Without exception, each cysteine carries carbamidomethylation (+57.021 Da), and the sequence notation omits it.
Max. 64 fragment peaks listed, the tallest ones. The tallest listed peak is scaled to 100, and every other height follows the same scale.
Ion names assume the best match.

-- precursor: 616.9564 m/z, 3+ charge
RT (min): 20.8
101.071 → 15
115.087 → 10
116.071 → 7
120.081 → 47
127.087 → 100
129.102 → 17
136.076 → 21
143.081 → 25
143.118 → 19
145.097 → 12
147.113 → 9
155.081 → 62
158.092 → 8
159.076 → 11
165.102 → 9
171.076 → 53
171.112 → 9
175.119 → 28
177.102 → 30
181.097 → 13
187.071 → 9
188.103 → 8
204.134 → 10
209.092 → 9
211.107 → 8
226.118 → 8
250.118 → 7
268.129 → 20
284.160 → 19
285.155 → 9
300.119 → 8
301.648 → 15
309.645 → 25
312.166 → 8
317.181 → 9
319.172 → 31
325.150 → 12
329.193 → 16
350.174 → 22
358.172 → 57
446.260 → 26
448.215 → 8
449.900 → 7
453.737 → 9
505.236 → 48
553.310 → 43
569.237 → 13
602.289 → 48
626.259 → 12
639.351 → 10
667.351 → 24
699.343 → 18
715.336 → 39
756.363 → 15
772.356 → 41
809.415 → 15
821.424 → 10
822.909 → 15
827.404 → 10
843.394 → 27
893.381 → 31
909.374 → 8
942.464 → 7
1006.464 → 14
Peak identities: y1 +R = 175.119, y3 +SG = 319.172, y4 +E = 448.215, y5 +G = 505.236, y6 +P = 602.289, y6²⁺ = 301.648, y7 +P[Oxidation] = 715.336, y7²⁺ = 358.172, y8 +G = 772.356, y9 +A = 843.394, b2 +GP = 155.081, b3 +P[Oxidation] = 268.129, b4 +G = 325.150, b6 +P[Oxidation]M = 569.237, b7 +G = 626.259, b10 +PP[Oxidation]G = 893.381, b11 +L = 1006.464, y1-NH3 = 158.092, b3-H2O = 250.118, a2 = 127.087, int. P[Oxidation]G-CO = 143.081, int. GL-CO = 143.118, int. GE-CO = 159.076, int. P[Oxidation]G = 171.076, int. GL = 171.112, int. GE = 187.071, int. PP[Oxidation] = 211.107, int. P[Oxidation]GL = 284.160
Best hit: GPP[Oxidation]GP[Oxidation]MGPP[Oxidation]GLAGP[Oxidation]PGESGR
Confidence: 25%
Alternative assignments: GPP[Oxidation]GPM[Oxidation]GPP[Oxidation]GLAGP[Oxidation]PGESGR (25%); GPP[Oxidation]GP[Oxidation]MGPP[Oxidation]GLAGPP[Oxidation]GESGR (5%)
These differ only in where the modification sits.
Neutral mass: 1847.847 Da

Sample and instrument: Species of origin: Homo sapiens. Sample details: material: normal palmar fascia explant tissue; clinical group: normal (carpal tunnel surgery control). The proteins were cleaved with trypsin. MS instrument: Q Exactive.